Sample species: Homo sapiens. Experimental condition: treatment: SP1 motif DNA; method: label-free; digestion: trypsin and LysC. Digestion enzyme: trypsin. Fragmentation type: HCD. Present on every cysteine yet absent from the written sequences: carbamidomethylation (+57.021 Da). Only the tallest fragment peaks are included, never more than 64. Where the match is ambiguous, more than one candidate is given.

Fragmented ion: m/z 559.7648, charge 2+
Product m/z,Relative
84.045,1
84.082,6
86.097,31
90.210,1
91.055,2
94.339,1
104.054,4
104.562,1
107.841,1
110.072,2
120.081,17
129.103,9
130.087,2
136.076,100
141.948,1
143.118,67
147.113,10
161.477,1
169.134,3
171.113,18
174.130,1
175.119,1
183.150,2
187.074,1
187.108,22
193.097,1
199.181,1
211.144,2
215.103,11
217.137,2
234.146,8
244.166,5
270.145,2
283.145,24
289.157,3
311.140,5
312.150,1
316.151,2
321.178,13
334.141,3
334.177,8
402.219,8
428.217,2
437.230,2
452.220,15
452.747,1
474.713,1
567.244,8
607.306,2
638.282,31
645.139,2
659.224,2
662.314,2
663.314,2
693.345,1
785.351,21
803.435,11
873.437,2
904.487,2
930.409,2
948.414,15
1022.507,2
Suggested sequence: GIYFADMSSK, very strong
PTMs: none
Monoisotopic mass: 1117.5114 Da
Explained intensity: 79%
Bonds covered: 8 of 9
Species: Homo sapiens
Fragment ions: 84.082 = K-NH3 immonium | 86.097 = L/I immonium | 104.054 = M immonium | 120.081 = F immonium | 129.103 = y1-H2O | 130.087 = y1-NH3 | 136.076 = Y immonium | 143.118 = a2 | 147.113 = y1 | 171.113 = b2 | 234.146 = y2 | 283.145 = internal-YF-CO | 311.140 = internal-YF | 321.178 = y3 | 334.141 = internal-FAD | 334.177 = b3 | 452.220 = y4 | 474.713 = y8 2+ | 567.244 = y5 | 638.282 = y6 | 785.351 = y7 | 930.409 = y8-H2O | 948.414 = y8